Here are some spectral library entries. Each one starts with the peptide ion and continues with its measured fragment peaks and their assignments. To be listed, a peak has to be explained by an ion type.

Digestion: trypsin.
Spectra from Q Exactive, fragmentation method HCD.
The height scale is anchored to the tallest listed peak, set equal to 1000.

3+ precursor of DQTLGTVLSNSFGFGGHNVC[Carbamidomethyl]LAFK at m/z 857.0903
227.065 : 239 "b2-NH3" | 244.092 : 954 "b2" | 294.179 : 251 "y2" | 327.129 : 934 "b3-H2O" | 345.138 : 638 "b3"
365.217 : 218 "y3" | 440.211 : 332 "b4-H2O" | 598.278 : 150 "b6-H2O" | 638.330 : 255 "y5" | 697.349 : 147 "b7-H2O"
827.889 : 168 "y15 2+" | 851.436 : 208 "y7" | 871.405 : 564 "y16 2+" | 927.947 : 783 "y17 2+" | 977.481 : 362 "y18 2+"
988.501 : 154 "y8" | 1028.007 : 230 "y19 2+" | 1047.516 : 268 "y20-H2O 2+" | 1056.518 : 1000 "y20 2+" | 1102.541 : 369 "y10"
1104.550 : 236 "y21-NH3 2+" | 1113.058 : 310 "y21 2+" | 1163.583 : 246 "y22 2+" | 1249.612 : 140 "y11" | 1306.630 : 361 "y12"
1453.695 : 182 "y13" | 1741.798 : 177 "y16"
ID confidence: almost certain, 99%

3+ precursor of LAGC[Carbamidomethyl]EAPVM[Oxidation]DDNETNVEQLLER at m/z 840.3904
175.118 : 485 "y1" | 185.127 : 208 "b2" | 216.097 : 165 "int TN" | 304.160 : 282 "y2" | 417.244 : 301 "y3"
418.139 : 155 "int AGC[Carbamidomethyl]E" | 530.328 : 205 "y4" | 602.258 : 523 "b6" | 658.389 : 304 "y5" | 787.430 : 1000 "y6"
787.864 : 476 "y13 2+" | 798.389 : 190 "b8" | 886.499 : 369 "y7" | 950.436 : 156 "y16-H2O 2+" | 950.937 : 224 "y16-NH3 2+"
959.444 : 173 "y16 2+" | 1000.543 : 518 "y8" | 1101.586 : 495 "y9"
ID confidence: highly likely, 90%

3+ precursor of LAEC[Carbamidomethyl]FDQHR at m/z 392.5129
84.045 : 146 "Imm-E-H2O" | 86.097 : 1000 "Imm-L/I" | 101.071 : 97 "Imm-Q" | 102.055 : 115 "Imm-E" | 110.071 : 101 "Imm-H"
120.081 : 814 "Imm-F" | 133.043 : 74 "Imm-C(cam)" | 157.133 : 245 "a2" | 175.118 : 326 "y1" | 185.128 : 98 "b2"
312.178 : 74 "y2" | 431.683 : 111 "y6 2+" | 440.235 : 99 "y3" | 487.197 : 113 "y7-H2O 2+" | 531.722 : 78 "y8 2+"
555.260 : 122 "y4" | 702.329 : 142 "y5" | 862.358 : 86 "y6"
ID confidence: almost certain, 99%

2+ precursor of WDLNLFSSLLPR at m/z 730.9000
120.081 : 163 "Imm-F" | 159.091 : 391 "Imm-W" | 175.118 : 138 "y1" | 228.134 : 137 "int LN" | 272.170 : 431 "y2"
302.112 : 474 "b2" | 343.159 : 88 "int DLN" | 385.254 : 151 "y3" | 415.194 : 144 "b3" | 498.338 : 71 "y4"
512.212 : 192 "b4-NH3" | 529.238 : 116 "b4" | 585.371 : 167 "y5" | 625.294 : 105 "b5-NH3" | 642.320 : 92 "b5"
672.401 : 583 "y6" | 722.381 : 61 "precursor-NH3 2+" | 819.468 : 1000 "y7" | 932.552 : 314 "y8" | 1046.593 : 419 "y9"
1159.683 : 231 "y10" | 1274.711 : 143 "y11"
ID confidence: almost certain, 99%